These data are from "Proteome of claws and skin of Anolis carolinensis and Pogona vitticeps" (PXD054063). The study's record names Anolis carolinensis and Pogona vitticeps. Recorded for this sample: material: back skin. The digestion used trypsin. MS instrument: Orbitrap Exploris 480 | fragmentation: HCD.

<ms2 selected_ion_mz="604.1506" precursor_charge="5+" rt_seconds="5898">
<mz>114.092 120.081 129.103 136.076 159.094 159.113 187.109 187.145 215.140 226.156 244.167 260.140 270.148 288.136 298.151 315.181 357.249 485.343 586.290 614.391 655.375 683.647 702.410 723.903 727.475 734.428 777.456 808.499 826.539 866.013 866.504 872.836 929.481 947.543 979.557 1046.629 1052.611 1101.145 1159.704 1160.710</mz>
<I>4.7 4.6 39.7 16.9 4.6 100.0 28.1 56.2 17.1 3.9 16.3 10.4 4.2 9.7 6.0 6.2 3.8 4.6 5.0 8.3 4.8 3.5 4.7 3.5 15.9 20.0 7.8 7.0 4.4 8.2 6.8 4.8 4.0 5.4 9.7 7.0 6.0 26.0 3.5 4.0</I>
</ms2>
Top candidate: SVTLTWKPPLYDGGTKILGYVLEKLPK
Conf.: very strong
Lower-ranked matches: none in contention
Mods: none | Elemental formula: C144H230N32O38 | Calculated monoisotopic mass: 3015.7049 Da | Intensity explained: 88% | Bonds covered: 15 of 26 | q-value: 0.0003 | Precursor neutral mass: 3015.717 Da | Order taken from the database: S1-V2, T3-L4, T5-K7, P9-L10, G13-I17, G19-Y20, P26-K27
Fragment annotation: y1-18 = 129.103, immonium Y = 136.076, immonium W = 159.094, a2 = 159.113, b2 = 187.109, internal TL-28 = 187.145, internal TL = 215.140, y2-18 = 226.156, y2 = 244.167, internal TW-28 = 260.140, b3-18 = 270.148, internal TW = 288.136, internal WK = 315.181, y3 = 357.249, y4 = 485.343, internal PPLYD = 586.290, y5 = 614.391, y6 = 727.475, y20(3+) = 734.428, y15(2+) = 808.499, y7 = 826.539, y16(2+) = 866.013, y23(3+) = 872.836, y17(2+) = 947.543, y9 = 1046.629, y19(2+) = 1052.611, y20(2+) = 1101.145, y10 = 1159.704, y10 iso1 = 1160.710